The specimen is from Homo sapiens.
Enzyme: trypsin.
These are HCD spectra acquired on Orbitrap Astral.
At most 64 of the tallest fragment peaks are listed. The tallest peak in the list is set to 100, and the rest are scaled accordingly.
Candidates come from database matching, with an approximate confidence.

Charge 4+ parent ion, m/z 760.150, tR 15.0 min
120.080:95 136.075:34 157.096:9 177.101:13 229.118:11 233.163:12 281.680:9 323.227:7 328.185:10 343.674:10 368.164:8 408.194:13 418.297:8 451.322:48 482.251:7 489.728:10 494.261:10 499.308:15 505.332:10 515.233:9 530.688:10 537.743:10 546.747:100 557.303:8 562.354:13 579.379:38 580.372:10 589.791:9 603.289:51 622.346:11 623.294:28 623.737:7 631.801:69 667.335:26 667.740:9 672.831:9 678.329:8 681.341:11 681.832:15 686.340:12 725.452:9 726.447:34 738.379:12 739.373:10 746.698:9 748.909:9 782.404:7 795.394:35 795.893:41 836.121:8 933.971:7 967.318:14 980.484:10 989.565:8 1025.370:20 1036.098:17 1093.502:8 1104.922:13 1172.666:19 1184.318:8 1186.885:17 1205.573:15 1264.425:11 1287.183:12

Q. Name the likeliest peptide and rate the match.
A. (tmtpro)-DHEEYNIGVLDIYGFEIFQK(tmtpro)
Posterior probability: 0.99

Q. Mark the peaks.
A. 120.080 imm. F, 136.075 imm. Y, 157.096 int GV, 229.118 int LD, 281.680 y2-17^2+, 328.185 int VLD, 343.674 b3^2+, 408.194 b4^2+, 451.322 y1, 489.728 b5^2+, 537.743 b6-18^2+, 546.747 b6^2+, 557.303 b2, 562.354 y2-17, 579.379 y2, 603.289 b7^2+, 623.294 b8-17^2+, 631.801 b8^2+, 672.831 b9-17^2+, 681.341 b9^2+, 686.340 b3, 726.447 y3, 795.394 b11^2+, 795.893 b11^2+ M+1, 1172.666 y7, 1205.573 b7

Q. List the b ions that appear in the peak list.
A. b2, b3, b4, b5, b6, b7, b8, b9 and b11.

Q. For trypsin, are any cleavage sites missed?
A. No site was missed.

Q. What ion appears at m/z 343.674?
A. It is b3^2+ at m/z 343.674: the first 3 residues (DHE), charge 2+.

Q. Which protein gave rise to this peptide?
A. Unconventional myosin-Ie (MYO1E, Q12965), residues 378 to 397.